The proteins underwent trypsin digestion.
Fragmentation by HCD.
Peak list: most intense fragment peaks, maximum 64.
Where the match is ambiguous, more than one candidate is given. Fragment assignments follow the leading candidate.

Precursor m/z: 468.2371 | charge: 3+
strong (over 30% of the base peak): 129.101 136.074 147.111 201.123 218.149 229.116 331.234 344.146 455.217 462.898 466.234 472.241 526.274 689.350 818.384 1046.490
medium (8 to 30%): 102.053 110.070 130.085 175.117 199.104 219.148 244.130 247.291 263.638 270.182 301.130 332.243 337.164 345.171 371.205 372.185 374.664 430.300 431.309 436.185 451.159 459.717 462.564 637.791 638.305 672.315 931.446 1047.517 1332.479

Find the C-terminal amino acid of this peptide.
Lysine (K)

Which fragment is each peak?
147.111	y1
526.274	y4
263.638	y4++
689.350	y5
345.171	y5++
818.384	y6
931.446	y7
466.234	y7++
1046.490	y8
244.130	b2
472.241	b4
129.101	y1-H2O
130.085	y1-NH3
371.205	y3-H2O
372.185	y3-NH3
672.315	y5-NH3
455.217	b4-NH3
462.564	precursor-NH3+++
201.123	internal-DI-CO
229.116	internal-DI
301.130	internal-YH
344.146	internal-DID
110.070	imm(H)
136.074	imm(Y)

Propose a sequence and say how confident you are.
KDIDIEYHQNK
Assignment confidence: almost certain

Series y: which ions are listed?
y1, y4, y5, y6, y7 and y8.

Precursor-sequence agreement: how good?
We calculate m/z 468.2369, so the error is +0.4 ppm.